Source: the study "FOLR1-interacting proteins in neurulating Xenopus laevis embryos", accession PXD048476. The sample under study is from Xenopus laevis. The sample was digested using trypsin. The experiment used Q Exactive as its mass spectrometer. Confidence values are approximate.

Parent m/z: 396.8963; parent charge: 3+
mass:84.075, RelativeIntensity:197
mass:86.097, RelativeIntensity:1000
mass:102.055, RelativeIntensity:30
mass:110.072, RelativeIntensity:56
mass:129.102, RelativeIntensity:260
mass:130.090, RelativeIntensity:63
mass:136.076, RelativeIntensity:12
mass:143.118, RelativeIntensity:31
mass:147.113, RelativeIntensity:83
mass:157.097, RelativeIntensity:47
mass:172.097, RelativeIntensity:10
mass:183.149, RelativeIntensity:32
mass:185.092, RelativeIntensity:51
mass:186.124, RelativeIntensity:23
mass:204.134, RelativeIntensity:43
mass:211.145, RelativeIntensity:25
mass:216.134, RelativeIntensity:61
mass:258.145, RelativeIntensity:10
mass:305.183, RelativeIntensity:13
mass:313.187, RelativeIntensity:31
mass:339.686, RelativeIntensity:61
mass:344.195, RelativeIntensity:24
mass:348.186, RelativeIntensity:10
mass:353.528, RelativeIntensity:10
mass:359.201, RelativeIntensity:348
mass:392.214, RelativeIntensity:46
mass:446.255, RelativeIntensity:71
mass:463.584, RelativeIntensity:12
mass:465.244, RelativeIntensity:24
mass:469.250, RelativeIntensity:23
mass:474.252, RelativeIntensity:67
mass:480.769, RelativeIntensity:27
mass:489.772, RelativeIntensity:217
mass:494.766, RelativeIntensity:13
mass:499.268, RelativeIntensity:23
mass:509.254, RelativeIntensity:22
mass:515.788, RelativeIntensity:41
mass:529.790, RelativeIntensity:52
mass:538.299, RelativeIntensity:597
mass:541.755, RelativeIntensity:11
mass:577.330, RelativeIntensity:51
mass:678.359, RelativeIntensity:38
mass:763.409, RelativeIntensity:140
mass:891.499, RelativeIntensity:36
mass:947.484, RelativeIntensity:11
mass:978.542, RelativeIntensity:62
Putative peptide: IPSKWK(cam)STGK (confidence 0.90)
Modifications: carbamidomethylation on K6
Molecular formula: C54H89N15O15
Calculated monoisotopic mass: 1187.6663 Da
Cleavages seen: 9 of 9
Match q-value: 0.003
Protein match: Vitellogenin-A2 (P18709)
Species: Xenopus laevis
Measured neutral mass: 1187.667 Da
Peak annotations: 86.10 (imm L/I) | 129.10 (y1-H2O) | 147.11 (y1) | 157.10 (internal PS-CO) | 183.15 (a2) | 185.09 (internal PS) | 186.12 (y2-H2O) | 204.13 (y2) | 211.15 (b2) | 216.13 (internal SK) | 305.18 (y3) | 313.19 (internal PSK) | 359.20 (y9(3+)) | 392.21 (y4) | 446.26 (y7(2+)) | 480.77 (y8-H2O(2+)) | 489.77 (y8(2+)) | 499.27 (internal PSKW) | 529.79 (y9-NH3(2+)) | 538.30 (y9(2+)) | 577.33 (y5) | 763.41 (y6) | 891.50 (y7) | 978.54 (y8)